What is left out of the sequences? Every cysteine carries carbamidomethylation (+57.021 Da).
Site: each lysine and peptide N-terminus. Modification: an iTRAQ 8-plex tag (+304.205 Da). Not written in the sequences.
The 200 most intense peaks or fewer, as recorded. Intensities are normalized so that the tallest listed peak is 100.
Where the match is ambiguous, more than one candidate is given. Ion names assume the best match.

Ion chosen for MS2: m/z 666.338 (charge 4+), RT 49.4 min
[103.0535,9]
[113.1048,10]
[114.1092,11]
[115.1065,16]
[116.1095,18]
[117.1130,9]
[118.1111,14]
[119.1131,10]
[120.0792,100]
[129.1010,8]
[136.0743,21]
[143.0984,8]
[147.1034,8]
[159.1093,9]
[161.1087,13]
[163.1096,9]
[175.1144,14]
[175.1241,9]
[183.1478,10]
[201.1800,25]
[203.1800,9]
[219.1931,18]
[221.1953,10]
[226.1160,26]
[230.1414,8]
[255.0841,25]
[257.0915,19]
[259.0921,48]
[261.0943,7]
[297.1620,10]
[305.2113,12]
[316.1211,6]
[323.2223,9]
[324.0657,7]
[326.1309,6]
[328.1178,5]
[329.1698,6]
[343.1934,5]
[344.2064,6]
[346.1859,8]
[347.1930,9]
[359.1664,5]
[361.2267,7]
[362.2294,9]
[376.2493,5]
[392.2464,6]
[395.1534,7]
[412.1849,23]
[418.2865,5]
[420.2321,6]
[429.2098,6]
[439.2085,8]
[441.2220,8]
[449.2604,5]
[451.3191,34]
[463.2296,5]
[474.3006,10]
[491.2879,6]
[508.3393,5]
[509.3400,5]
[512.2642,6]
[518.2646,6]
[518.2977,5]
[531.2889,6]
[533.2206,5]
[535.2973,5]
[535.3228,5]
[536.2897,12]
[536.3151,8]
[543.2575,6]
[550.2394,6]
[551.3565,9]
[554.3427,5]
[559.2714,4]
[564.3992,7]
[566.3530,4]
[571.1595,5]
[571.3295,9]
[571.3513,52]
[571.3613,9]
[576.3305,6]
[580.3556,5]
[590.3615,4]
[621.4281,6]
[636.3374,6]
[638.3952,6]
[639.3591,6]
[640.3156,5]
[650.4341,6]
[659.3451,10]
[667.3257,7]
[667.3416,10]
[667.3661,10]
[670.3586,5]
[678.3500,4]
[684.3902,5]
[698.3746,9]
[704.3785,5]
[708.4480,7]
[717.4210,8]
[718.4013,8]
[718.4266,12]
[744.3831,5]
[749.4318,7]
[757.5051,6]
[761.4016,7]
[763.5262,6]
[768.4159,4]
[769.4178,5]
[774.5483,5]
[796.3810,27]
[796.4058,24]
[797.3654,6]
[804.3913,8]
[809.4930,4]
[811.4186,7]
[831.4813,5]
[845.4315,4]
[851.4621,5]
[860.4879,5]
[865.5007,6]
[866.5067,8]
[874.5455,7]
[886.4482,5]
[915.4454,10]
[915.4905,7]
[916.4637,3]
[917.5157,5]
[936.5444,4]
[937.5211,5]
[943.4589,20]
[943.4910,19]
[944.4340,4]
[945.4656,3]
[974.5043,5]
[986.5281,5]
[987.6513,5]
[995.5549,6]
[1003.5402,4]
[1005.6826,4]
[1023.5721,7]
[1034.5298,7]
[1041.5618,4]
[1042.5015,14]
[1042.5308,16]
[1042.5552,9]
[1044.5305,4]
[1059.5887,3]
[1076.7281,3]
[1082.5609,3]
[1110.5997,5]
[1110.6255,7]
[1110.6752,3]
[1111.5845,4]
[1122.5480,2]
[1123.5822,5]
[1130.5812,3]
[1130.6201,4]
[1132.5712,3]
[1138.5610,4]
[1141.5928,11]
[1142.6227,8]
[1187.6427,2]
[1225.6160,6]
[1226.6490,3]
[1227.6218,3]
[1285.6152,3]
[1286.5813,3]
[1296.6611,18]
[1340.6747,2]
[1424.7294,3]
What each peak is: y3 +SVR at 361.2267, y4 +I at 474.3006, y5 +P at 571.3513, y6 +F at 718.4266, y7 +F at 865.5007, y8 +A at 936.5444, y9 +S at 1023.5721, y10 +S at 1110.5997, y11 +D at 1225.6160, y12 +A at 1296.6611, y13 +Q at 1424.7294, y14++ +P at 761.4016, b1 +S at 392.2464, b2 +G at 449.2604, b3 +S at 536.2897, b5 +ME at 796.3810, b6 +F at 943.4589, b7 +V at 1042.5308, b8 +V at 1141.5928, y12-NH3++ at 640.3156, y16-H2O++ at 851.4621, b3-H2O at 518.2977, b8-H2O at 1123.5822, internal-PQAD at 412.1849, whole tag at 305.2113, tag reporter at 113.1048, tag reporter at 114.1092, tag reporter at 115.1065, tag reporter at 116.1095, tag reporter at 117.1130, tag reporter at 118.1111, tag reporter at 119.1131
First choice: SGSMEFVVPQADSSAFFPISVR - confident, 99%
Theoretical neutral mass: 2661.3415 Da; Observed mass: 2661.323 Da; Stretches of unproven order: M4-E5, S20-R22

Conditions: Source organism: Arachis hypogaea. Sample details: run type: fraction series; material: shell; extract: high-pH reversed-phase peptide fraction; itraq channels: mixed treatment conditions. The sample was digested using trypsin. Data acquired on TripleTOF 5600.